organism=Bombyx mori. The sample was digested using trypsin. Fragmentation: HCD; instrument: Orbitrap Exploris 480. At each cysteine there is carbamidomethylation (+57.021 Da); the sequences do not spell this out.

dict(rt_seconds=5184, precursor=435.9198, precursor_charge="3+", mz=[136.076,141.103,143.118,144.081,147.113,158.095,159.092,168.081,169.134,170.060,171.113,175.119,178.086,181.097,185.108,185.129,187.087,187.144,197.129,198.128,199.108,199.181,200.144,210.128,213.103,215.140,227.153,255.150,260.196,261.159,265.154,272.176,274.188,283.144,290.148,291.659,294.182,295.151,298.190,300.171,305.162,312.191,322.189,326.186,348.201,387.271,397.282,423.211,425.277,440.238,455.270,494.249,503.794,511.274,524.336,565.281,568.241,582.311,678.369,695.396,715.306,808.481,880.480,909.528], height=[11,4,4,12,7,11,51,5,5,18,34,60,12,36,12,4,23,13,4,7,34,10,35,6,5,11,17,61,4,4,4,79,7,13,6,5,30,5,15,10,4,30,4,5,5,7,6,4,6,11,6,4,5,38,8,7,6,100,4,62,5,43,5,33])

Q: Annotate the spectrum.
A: 175.119 is y1+ +R, 440.238 is y3+ +QH, 511.274 is y4+ +A, 582.311 is y5+ +A, 291.659 is y5++, 695.396 is y6+ +I, 348.201 is y6++, 808.481 is y7+ +L, 909.528 is y8+ +T, 455.270 is y8++, 503.794 is y9++ +P, 300.171 is b2+ +WL, 158.095 is y1-NH3+, 295.151 is y2-NH3+, 423.211 is y3-NH3+, 494.249 is y4-NH3+, 565.281 is y5-NH3+, 283.144 is y5-NH3++, 678.369 is y6-NH3+, 272.176 is a2+, 171.113 is int(PT-CO), 181.097 is int(PT-H2O), 185.129 is int(IA), 187.144 is int(TL-CO), 197.129 is int(TL-H2O), 199.108 is int(PT), 215.140 is int(TL), 294.182 is int(LPT-H2O), 312.191 is int(LPT), 425.277 is int(LPTL), 159.092 is imm(W)

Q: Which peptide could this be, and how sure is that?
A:
#1 WLPTLIAAQHR 0.99

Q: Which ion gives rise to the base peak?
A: m/z 582.311 is due to y5+, that is, the last 5 residues (AAQHR), charge 1+.

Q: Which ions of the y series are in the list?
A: y1, y3, y4, y5, y6, y7, y8 and y9.

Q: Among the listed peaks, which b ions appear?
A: b2.